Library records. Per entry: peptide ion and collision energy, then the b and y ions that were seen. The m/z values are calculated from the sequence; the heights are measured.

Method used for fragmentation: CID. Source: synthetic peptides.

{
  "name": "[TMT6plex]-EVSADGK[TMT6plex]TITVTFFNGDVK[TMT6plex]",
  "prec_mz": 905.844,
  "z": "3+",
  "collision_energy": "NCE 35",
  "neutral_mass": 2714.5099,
  "mass_to_charge": [359.213,376.276,458.281,475.344,528.290,545.313,573.332,590.371,616.350,623.856,628.348,647.393,678.872,680.398,730.922,731.377,761.435,780.456,785.938,788.399,830.980,964.567,978.048,993.077,1035.070,1050.591,1055.572,1063.580,1086.109,1121.094,1129.625,1156.620,1170.628,1179.159,1255.688,1356.736],
  "intensity": [125,437,62,562,187,62,187,125,125,187,62,125,62,312,312,937,187,500,62,125,375,62,187,999,250,125,250,62,62,937,250,375,187,62,125,187],
  "annotation": ["b1","y1","b2","y2","y7(2+)","b3","b7(2+)","y3","b4","b8(2+)","y9(2+)","y4","y10(2+)","b9(2+)","b10(2+)","b5","y5","b11(2+)","y12(2+)","b6","b12(2+)","y13(2+)","b14(2+)","y14(2+)","b15(2+)","y15(2+)","y7","b16(2+)","y16(2+)","b17(2+)","y17(2+)","y8","b18(2+)","y18(2+)","y9","y10"]
}

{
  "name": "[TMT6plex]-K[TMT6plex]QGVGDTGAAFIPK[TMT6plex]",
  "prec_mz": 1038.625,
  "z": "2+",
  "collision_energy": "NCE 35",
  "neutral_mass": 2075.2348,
  "mass_to_charge": [376.276,473.328,586.413,587.428,601.351,603.340,636.869,672.388,715.487,733.481,745.922,772.508,802.464,804.518,850.990,871.577,875.555,928.598,932.577,1043.625,1144.673,1201.694,1205.673,1272.731,1304.741,1343.768,1361.763,1489.821,1490.837,1603.921,1700.974],
  "intensity": [120,999,90,110,20,10,90,210,50,60,300,50,120,50,40,80,20,40,50,190,10,20,70,50,10,120,20,30,240,729,10],
  "annotation": ["y1","y2","y3","b1","b8(2+)","y10(2+)","b9(2+)","b10(2+)","b2","y4","b11(2+)","b3","b12(2+)","y5","b13(2+)","b4","y6","b5","y7","b6","b7","b8","y10","b9","y11","b10","y12","y13","b11","b12","b13"]
}

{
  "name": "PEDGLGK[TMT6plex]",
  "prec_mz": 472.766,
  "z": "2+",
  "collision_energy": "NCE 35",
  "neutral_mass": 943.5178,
  "mass_to_charge": [227.103,302.205,342.130,376.276,399.151,424.240,433.297,512.235,546.381,569.257,603.403,718.430,847.472],
  "intensity": [190,10,280,180,80,30,999,230,110,30,180,440,40],
  "annotation": ["b2","y4(2+)","b3","y1","b4","y6(2+)","y2","b5","y3","b6","y4","y5","y6"]
}

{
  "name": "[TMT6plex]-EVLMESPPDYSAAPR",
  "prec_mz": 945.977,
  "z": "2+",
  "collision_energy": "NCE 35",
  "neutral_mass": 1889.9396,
  "mass_to_charge": [343.209,359.213,414.246,458.281,487.241,501.278,530.757,571.365,660.798,664.341,702.406,717.340,766.874,779.368,831.448,876.421,918.480,973.474,1015.533,1060.506,1189.548,1227.613,1320.589,1390.676,1433.673,1477.708,1532.741,1548.745,1619.782,1716.835],
  "intensity": [61,245,41,285,41,41,41,347,41,999,326,41,41,61,693,102,754,652,41,550,265,530,306,41,265,20,184,61,82,41],
  "annotation": ["y3","b1","y4","b2","y9(2+)","y5","y10(2+)","b3","y12(2+)","y6","b4","y13(2+)","y14(2+)","y7","b5","y8","b6","y9","b7","y10","y11","b9","y12","b10","y13","b11","y14","b12","b13","b14"]
}

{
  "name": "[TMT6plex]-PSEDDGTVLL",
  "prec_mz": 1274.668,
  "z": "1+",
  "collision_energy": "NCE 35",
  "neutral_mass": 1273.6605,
  "mass_to_charge": [414.255,543.298,658.325,773.352,830.373,931.421,1030.489,1143.573],
  "intensity": [30,80,390,979,80,380,779,999],
  "annotation": ["b2","b3","b4","b5","b6","b7","b8","b9"]
}

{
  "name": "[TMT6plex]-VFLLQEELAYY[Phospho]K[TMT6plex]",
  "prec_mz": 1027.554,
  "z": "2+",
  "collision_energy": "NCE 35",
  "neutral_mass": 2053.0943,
  "mass_to_charge": [329.239,376.276,476.307,548.270,589.391,612.791,619.305,702.475,733.362,782.369,789.905,830.534,853.406,863.439,959.576,966.490,1088.619,1095.532,1201.703,1224.575,1272.740,1352.634,1435.803,1465.718,1578.802,1678.833,1725.870],
  "intensity": [260,569,500,10,819,50,450,749,140,819,20,559,999,140,759,849,689,280,719,150,669,60,240,260,150,70,210],
  "annotation": ["b1","y1","b2","y6(2+)","b3","y7(2+)","y2","b4","y9(2+)","y3","y10(2+)","b5","y4","y11(2+)","b6","y5","b7","y6","b8","y7","b9","y8","b10","y9","y10","b11","y11"]
}

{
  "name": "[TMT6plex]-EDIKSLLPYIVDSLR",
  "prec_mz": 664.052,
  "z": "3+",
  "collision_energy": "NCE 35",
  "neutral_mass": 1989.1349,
  "mass_to_charge": [358.213,359.213,375.235,401.729,433.243,458.271,474.240,481.769,490.262,514.813,538.311,563.339,587.324,589.330,594.853,638.369,644.871,701.413,702.414,715.419,750.947,758.958,802.451,808.461,816.472,851.977,865.478,908.519,915.535,962.531,1028.619,1075.615],
  "intensity": [42,21,83,42,52,270,114,968,146,874,291,114,146,166,31,52,333,146,146,135,83,104,62,94,42,42,83,31,146,999,291,219],
  "annotation": ["b4(2+)","b1","y3","b5(2+)","y7(2+)","b6(2+)","b2","y8(2+)","y4","b7(2+)","y9(2+)","b8(2+)","b3","y5","y10(2+)","y11(2+)","b9(2+)","b10(2+)","y6","b4","b11(2+)","y13(2+)","b5","b12(2+)","y14(2+)","b13(2+)","y7","b14(2+)","b6","y8","b7","y9"]
}

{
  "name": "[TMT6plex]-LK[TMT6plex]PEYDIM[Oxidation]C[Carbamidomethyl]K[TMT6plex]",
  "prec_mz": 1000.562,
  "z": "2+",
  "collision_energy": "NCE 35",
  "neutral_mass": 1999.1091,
  "mass_to_charge": [343.254,376.276,456.230,536.306,537.762,602.853,659.395,683.342,700.512,732.912,796.426,797.565,829.438,911.453,926.608,1074.516,1089.671,1203.559,1204.698,1300.611,1317.782,1464.817,1624.848,1657.869],
  "intensity": [70,80,20,110,20,20,20,60,999,500,549,330,240,110,290,120,110,50,939,689,160,40,10,70],
  "annotation": ["b1","y1","y5(2+)","y2","y6(2+)","b6(2+)","b7(2+)","y3","b2","b8(2+)","y4","b3","y9(2+)","y5","b4","y6","b5","y7","b6","y8","b7","b8","b9","y9"]
}

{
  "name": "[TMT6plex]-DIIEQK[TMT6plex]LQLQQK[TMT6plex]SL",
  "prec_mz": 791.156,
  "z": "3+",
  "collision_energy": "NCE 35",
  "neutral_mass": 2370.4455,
  "mass_to_charge": [345.197,458.281,571.365,576.392,593.366,649.908,700.408,704.450,713.937,770.479,772.500,828.466,832.509,834.508,836.530,898.538,901.051,945.593,957.593,1014.135,1073.652,1077.167,1185.724,1186.736,1298.808,1543.994,1668.010],
  "intensity": [126,164,177,114,215,228,278,139,999,303,51,253,202,354,303,89,430,316,190,329,114,13,89,101,38,13,38],
  "annotation": ["b1","b2","b3","y3","b6(2+)","b7(2+)","b4","y4","b8(2+)","b9(2+)","y9(2+)","b5","y5","b10(2+)","y10(2+)","b11(2+)","y11(2+)","y6","y12(2+)","y13(2+)","y7","b12(2+)","b6","y8","b7","y9","b10"]
}

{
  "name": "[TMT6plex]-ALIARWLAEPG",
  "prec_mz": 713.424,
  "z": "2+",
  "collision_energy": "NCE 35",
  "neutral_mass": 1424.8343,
  "mass_to_charge": [301.207,377.760,414.291,414.722,470.800,527.375,562.861,598.413,627.382,672.335,675.908,754.514,828.436,899.473,940.593,1012.557,1053.677,1124.714,1125.641,1253.757],
  "intensity": [10,30,50,10,20,110,140,120,999,20,90,20,70,50,20,30,30,40,20,100],
  "annotation": ["b1","b5(2+)","b2","y7(2+)","b6(2+)","b3","b8(2+)","b4","b9(2+)","y6","b10(2+)","b5","y7","y8","b6","y9","b7","b8","y10","b9"]
}